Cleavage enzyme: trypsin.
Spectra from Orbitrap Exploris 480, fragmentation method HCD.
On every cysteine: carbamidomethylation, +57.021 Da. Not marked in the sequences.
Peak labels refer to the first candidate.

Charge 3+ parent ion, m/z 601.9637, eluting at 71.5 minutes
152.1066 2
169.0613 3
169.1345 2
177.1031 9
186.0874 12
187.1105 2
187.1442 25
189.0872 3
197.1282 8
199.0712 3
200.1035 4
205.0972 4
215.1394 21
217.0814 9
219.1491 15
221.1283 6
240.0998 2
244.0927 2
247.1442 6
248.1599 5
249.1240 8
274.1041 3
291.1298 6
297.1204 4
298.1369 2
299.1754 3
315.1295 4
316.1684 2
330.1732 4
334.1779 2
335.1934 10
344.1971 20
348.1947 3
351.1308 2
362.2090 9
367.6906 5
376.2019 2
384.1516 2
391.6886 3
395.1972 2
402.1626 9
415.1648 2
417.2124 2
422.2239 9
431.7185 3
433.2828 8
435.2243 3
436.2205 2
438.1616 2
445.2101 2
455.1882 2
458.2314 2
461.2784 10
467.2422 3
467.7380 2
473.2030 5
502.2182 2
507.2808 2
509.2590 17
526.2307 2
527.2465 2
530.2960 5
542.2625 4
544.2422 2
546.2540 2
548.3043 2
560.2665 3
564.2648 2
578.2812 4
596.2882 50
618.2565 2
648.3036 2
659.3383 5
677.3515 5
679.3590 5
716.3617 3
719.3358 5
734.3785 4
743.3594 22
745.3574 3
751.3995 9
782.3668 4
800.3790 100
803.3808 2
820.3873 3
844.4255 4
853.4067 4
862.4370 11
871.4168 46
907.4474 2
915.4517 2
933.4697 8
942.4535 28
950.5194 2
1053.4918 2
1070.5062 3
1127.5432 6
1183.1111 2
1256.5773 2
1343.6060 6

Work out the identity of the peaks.
y_2 +TK 248.16, y_3 +S 335.19, y_4 +S 422.22, y_5 +S 509.26, y_6 +S 596.29, y_7 +F 743.36, y_8 +G 800.38, y_9 +A 871.42, y_10 +A 942.45, y_11 +Q 1070.51, y_12 +G 1127.54, y_12 2+ 564.26, y_13 +E 1256.58, y_14 +S 1343.61, b_2 +IT 215.14, b_3 +F 362.21, b_4 +V 461.28, b_5 +S 548.30, b_6 +E 677.35, b_7 +G 734.38, b_8 +Q 862.44, b_9 +A 933.47, y_6-H2O 578.28, y_8-H2O 782.37, y_8-H2O 2+ 391.69, y_9-H2O 853.41, y_11-NH3 1053.49, y_11-NH3 2+ 527.25, b_2-H2O 197.13, b_3-H2O 344.20, b_5-H2O 530.30, b_6-H2O 659.34, b_7-H2O 716.36, b_8-H2O 844.43, b_9-H2O 915.45, a_2 187.14, a_4 433.28, internal GF-CO 177.10, internal GQ 186.09, internal ST 189.09, internal SE-H2O 199.07, internal QA 200.10, internal GF 205.10, internal SE 217.08, internal FV-CO 219.15, internal TF-CO 221.13, internal FV 247.14, internal TF 249.12, internal SEG 274.10, internal EGQ-H2O 297.12, internal EGQ 315.13, internal FVS-H2O 316.17, internal FVS 334.18, internal TFV 348.19, internal SEGQ 402.16, internal TFVS 435.22

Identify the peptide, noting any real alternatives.
ITFVSEGQAAGFSSSSTK (firm)

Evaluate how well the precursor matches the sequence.
That is an error of +0.3 ppm, since the calculated m/z is 601.9635.

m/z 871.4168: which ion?
The m/z 871.4168 peak is y_9, meaning the last 9 residues (AGFSSSSTK), charge 1+.